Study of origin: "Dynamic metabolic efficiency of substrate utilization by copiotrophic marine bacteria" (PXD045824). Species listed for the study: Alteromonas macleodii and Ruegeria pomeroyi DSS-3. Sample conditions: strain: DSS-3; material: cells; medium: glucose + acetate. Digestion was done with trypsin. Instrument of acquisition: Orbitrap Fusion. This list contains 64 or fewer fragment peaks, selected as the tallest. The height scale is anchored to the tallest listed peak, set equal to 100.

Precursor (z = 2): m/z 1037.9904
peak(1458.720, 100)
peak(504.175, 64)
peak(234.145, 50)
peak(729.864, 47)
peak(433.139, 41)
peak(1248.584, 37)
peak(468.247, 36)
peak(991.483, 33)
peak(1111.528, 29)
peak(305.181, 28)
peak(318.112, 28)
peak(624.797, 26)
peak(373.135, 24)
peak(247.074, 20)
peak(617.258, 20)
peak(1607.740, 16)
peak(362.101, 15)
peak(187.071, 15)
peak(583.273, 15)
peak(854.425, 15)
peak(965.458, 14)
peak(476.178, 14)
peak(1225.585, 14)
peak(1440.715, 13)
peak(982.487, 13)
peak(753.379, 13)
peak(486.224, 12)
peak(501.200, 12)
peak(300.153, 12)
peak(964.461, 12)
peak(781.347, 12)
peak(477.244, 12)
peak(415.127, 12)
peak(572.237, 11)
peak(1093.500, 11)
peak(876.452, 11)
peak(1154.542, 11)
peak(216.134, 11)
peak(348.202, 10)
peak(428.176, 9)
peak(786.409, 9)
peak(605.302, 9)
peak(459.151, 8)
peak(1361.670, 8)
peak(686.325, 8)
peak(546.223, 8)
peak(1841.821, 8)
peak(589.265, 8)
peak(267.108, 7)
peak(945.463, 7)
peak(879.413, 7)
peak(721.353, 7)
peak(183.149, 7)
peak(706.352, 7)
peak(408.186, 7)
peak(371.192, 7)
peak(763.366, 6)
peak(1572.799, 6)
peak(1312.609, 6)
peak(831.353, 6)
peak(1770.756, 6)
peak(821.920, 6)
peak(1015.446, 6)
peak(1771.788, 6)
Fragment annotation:
  234.145 y2
  305.181 y3
  468.247 y4
  583.273 y5
  753.379 y7
  854.425 y8
  982.487 y9
  1111.528 y10
  1248.584 y11
  624.797 y11++
  1361.670 y12
  1458.720 y13
  729.864 y13++
  786.409 y14++
  821.920 y15++
  187.071 b2
  318.112 b3
  433.139 b4
  504.175 b5
  617.258 b6
  964.461 b9
  1093.500 b10
  1607.740 b15
  1841.821 b17
  216.134 y2-H2O
  965.458 y9-NH3
  1440.715 y13-H2O
  721.353 y13-NH3++
  415.127 b4-H2O
  476.178 a5
  589.265 a6
  247.074 internal DM
  267.108 internal HE
  300.153 internal DAL
  348.202 internal PIH
  362.101 internal DMD
  477.244 internal PIHE
  605.302 internal PIHEQ
  706.352 internal PIHEQT
Peptide: ADMDALPIHEQTGLDYASK [99%]
Mods: none | Formula: C89H139N23O32S | Monoisotopic mass: 2073.9677 Da | Mass error: -0.7 ppm | Source protein: Amidohydrolase family protein (SPO2808, Q5LPP0) | Residues: 78-96 | Precursor neutral mass: 2073.966 Da | Residues whose order the peaks leave open: A1-D2, G13-L14, S18-K19